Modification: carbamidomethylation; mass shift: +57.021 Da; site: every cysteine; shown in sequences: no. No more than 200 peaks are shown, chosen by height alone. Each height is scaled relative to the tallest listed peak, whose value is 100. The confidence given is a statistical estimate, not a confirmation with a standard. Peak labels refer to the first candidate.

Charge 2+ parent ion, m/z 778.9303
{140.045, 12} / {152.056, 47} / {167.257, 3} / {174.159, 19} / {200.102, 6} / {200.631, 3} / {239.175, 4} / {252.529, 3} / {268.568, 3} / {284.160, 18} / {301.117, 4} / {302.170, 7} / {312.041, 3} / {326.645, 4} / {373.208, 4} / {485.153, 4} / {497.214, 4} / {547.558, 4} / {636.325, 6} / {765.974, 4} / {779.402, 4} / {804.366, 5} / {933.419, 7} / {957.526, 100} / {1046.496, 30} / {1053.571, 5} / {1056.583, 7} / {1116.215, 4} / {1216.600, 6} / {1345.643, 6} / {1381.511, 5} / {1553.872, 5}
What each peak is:
y8	957.526
y9	1056.583
b3	302.170
b4	373.208
b3-H2O	284.160
First choice: STLAQVPQTEELLK (confidence 90%)
Modified residues: none | Error: +0.2 ppm | Matched intensity: 39% | Observed mass: 1555.846 Da

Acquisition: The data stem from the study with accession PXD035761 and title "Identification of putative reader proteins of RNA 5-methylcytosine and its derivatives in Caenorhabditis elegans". Taxonomy: Caenorhabditis elegans. Sample details: material: whole worm lysate, RNA bait pulldown; time: gravid adult; medium: NGM plates with E. coli HB101. Proteins were cut into peptides with trypsin. Mass spectrometer used: Q Exactive. Fragment peaks have been charge-reduced to 1+ wherever their charge could be determined.